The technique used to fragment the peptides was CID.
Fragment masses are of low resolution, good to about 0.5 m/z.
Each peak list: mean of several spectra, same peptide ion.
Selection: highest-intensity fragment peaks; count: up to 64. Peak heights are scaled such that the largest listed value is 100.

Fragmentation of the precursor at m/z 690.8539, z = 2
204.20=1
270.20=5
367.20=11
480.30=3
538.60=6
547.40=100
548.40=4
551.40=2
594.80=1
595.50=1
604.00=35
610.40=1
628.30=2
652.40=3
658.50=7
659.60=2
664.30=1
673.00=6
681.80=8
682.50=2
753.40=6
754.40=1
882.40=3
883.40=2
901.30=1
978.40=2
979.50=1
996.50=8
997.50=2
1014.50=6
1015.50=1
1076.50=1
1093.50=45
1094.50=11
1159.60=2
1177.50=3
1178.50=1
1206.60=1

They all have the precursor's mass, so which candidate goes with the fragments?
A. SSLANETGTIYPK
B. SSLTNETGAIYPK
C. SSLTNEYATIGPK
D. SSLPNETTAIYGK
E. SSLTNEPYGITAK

D, i.e. SSLPNETTAIYGK. b and y ions matched in the spectrum: 4 for A, 4 for B, 4 for C, 16 for D and 5 for E.

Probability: 99%
Identified fragments: 204.20 y2+ +GK | 480.30 y4+ +IY | 551.40 y5+ +A | 652.40 y6+ +T | 753.40 y7+ +T | 882.40 y8+ +E | 1093.50 y10+ +PN | 547.40 y10++ | 604.00 y11++ +L | 628.30 b6+ | 1014.50 b10+ | 1177.50 b11+ +Y | 978.40 y9-H2O+ | 270.20 b3-H2O+ | 1159.60 b11-H2O+ | 367.20 y3+ or b4-H2O+ | 681.80 p-H2O++ | 754.40 y7+ iso1 | 1015.50 b10+ iso1 | 1094.50 y10+ iso1 | 1178.50 b11+ iso1